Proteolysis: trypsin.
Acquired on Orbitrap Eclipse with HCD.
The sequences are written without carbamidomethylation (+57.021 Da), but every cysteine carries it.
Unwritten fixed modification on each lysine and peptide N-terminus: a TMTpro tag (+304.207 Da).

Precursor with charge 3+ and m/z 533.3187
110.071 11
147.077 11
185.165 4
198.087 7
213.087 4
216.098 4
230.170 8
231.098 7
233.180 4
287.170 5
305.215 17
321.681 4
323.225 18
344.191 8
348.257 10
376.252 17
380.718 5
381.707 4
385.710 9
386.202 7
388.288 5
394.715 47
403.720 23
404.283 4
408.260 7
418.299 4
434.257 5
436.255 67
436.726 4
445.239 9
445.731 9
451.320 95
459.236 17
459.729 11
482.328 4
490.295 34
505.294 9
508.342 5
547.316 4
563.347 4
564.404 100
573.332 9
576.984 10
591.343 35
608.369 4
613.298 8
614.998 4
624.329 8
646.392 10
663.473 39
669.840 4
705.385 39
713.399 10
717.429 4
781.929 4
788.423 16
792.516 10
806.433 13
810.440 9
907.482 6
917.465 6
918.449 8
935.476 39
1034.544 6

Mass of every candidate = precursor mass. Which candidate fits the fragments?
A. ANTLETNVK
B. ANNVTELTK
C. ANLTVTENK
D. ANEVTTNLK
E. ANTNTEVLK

Option E: ANTNTEVLK.

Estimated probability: 0.99
Identified fragments: 198.087: int(NT-H2O); 213.087: int(TE-H2O); 216.098: int(NT); 231.098: int(TE); 305.215: tag ion; 348.257: a1; 376.252: b1; 451.320: y1; 490.295: b2; 563.347: a3; 564.404: y2; 573.332: b3-H2O; 591.343: b3; 663.473: y3; 705.385: b4; 788.423: b5-H2O; 792.516: y4; 806.433: b5; 907.482: a6; 917.465: b6-H2O; 918.449: b6-NH3; 935.476: b6; 1034.544: b7